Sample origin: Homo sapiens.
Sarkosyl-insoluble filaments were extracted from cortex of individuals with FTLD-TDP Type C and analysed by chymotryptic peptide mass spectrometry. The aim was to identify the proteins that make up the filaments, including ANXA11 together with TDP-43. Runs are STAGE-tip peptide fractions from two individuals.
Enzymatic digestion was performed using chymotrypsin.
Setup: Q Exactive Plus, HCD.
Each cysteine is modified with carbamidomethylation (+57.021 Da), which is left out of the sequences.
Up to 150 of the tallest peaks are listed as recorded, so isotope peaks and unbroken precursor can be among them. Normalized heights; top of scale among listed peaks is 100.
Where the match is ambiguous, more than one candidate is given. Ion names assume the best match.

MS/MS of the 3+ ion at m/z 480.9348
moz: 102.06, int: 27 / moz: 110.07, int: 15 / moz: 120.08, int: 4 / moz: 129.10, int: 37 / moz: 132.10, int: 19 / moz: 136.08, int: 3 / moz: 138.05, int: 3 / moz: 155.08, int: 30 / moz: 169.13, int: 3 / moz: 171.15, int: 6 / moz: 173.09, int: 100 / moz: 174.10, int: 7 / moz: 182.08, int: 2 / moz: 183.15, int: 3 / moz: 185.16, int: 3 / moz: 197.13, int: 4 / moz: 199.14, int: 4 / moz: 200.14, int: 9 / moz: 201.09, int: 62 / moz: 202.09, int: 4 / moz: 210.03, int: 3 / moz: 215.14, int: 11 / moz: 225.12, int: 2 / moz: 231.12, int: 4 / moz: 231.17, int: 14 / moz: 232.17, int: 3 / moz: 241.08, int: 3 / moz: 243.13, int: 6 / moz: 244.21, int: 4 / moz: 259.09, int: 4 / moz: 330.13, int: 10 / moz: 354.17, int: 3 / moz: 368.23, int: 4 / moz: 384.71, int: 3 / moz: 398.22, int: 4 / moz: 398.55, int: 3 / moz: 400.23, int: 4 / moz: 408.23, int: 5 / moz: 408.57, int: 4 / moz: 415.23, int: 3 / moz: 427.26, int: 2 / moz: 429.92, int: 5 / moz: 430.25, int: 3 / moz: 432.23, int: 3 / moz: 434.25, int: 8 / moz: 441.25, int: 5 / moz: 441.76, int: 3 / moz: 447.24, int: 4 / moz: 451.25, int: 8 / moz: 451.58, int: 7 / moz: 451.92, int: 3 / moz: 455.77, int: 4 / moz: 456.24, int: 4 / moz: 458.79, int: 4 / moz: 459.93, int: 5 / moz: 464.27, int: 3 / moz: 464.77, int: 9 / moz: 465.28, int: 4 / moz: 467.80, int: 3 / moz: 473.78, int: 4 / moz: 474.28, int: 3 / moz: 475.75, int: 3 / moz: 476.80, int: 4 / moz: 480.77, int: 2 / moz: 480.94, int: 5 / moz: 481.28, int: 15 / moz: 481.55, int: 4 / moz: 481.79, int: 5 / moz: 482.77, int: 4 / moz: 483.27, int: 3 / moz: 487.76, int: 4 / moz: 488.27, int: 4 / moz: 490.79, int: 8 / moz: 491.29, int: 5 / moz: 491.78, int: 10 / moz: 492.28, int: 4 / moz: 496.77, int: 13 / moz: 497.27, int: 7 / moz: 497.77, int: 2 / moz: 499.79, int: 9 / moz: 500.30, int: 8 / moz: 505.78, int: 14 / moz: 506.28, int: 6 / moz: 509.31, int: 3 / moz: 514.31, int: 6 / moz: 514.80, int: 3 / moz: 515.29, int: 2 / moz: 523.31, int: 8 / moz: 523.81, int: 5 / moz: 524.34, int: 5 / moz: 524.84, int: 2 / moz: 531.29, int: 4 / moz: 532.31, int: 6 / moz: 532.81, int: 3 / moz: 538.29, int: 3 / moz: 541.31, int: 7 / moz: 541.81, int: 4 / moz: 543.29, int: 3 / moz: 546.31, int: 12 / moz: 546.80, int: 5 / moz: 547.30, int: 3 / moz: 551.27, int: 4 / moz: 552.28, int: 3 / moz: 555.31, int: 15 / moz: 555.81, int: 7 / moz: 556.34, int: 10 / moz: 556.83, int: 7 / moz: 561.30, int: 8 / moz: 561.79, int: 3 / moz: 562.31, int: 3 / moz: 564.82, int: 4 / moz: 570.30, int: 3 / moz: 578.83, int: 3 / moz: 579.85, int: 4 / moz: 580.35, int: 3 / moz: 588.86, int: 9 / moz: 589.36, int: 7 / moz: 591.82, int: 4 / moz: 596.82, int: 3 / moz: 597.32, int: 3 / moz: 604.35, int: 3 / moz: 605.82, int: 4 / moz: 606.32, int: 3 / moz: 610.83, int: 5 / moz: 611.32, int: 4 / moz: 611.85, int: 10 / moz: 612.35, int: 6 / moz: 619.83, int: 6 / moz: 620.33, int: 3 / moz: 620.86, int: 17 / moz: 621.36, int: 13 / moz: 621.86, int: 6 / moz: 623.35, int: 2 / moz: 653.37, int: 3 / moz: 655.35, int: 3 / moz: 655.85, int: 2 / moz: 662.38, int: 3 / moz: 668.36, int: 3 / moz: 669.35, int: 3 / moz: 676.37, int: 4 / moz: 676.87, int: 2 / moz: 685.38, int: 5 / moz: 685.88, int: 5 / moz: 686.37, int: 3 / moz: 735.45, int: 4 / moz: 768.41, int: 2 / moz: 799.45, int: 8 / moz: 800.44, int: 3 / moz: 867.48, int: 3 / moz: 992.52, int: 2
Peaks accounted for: 132.10 = y1 +L, 231.17 = y2 +V, 662.38 = y6, 799.45 = y7 +H, 400.23 = y7(2+), 464.27 = y8(2+) +K, 499.79 = y9(2+) +A, 556.34 = y10(2+) +L, 620.86 = y11(2+) +E, 685.38 = y12(2+) +E, 201.09 = b2 +AE, 330.13 = b3 +E, 605.82 = b11(2+), 655.35 = b12(2+) +V, 735.45 = y7-CH4SO, 368.23 = y7-CH4SO(2+), 455.77 = y8-NH3(2+), 588.86 = y11-CH4SO(2+), 611.85 = y11-H2O(2+), 676.37 = y12-H2O(2+), 173.09 = a2, 480.94 = precursor(3+), 432.23 = int(GM[Oxidation]KV), 102.06 = E immonium, 110.07 = H immonium, 174.10 = a2 13C, 202.09 = b2 13C, 232.17 = y2 13C, 500.30 = y9(2+) 13C, 589.36 = y11-CH4SO(2+) 13C, 606.32 = b11(2+) 13C, 612.35 = y11-H2O(2+) 13C, 621.36 = y11(2+) 13C, 621.86 = y11(2+) 13C2, 655.85 = b12(2+) 13C, 676.87 = y12-H2O(2+) 13C, 685.88 = y12(2+) 13C
Leading candidate: AEELAKHGM[Oxidation]KVVL (almost certain)
Modified residues: oxidation on M9
Error: +1.3 ppm
Intensity explained: 42%
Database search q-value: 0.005
Protein: Very-long-chain 3-oxoacyl-CoA reductase (HSD17B12, Q53GQ0)
Position in protein: 67-79
Species: Homo sapiens
Observed mass: 1439.783 Da